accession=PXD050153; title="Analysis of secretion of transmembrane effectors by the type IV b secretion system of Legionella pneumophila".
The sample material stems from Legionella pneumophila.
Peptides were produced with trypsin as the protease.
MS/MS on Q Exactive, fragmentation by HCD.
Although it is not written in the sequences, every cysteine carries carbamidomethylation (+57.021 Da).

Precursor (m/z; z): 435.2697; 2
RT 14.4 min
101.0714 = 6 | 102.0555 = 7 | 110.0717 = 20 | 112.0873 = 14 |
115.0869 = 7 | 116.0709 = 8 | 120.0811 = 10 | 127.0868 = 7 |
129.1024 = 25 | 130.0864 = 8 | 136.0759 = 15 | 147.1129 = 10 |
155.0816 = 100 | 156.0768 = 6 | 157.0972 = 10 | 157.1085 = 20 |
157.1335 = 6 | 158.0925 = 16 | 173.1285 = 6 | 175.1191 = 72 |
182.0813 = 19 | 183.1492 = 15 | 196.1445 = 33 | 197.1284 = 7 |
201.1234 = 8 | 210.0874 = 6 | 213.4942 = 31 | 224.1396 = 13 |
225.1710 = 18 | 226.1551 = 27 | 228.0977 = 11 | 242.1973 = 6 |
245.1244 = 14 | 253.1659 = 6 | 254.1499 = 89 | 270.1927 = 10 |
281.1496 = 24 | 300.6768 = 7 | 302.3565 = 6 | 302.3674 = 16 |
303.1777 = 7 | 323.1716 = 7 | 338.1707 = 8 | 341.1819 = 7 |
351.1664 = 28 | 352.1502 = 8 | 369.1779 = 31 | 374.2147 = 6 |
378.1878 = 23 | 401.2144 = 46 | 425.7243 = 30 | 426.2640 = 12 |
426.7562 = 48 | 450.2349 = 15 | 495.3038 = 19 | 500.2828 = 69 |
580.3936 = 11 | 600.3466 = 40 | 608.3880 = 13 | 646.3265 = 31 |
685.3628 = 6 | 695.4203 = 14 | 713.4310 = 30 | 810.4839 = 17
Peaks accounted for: {"y1 +R": 175.12, "y5": 600.35, "y5²⁺": 300.68, "y6 +L": 713.43, "b2 +RL": 270.19, "b4 +PQ": 495.30, "b5 +I": 608.39, "b6 +S": 695.42, "y1-H2O": 157.11, "y1-NH3": 158.09, "y2-NH3": 245.12, "b2-NH3": 253.17, "a2": 242.20, "a5": 580.39, "precursor-H2O²⁺": 426.26, "precursor-NH3²⁺": 426.76, "Imm-Q": 101.07, "Imm-R-NH3": 112.09}
Sequence: RLPQISR
How sure: firm, 98%
Elemental formula: C37H68N14O10; Bonds covered: 5 of 6; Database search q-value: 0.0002; Taxon: Legionella pneumophila; Termini: one end was not made by the enzyme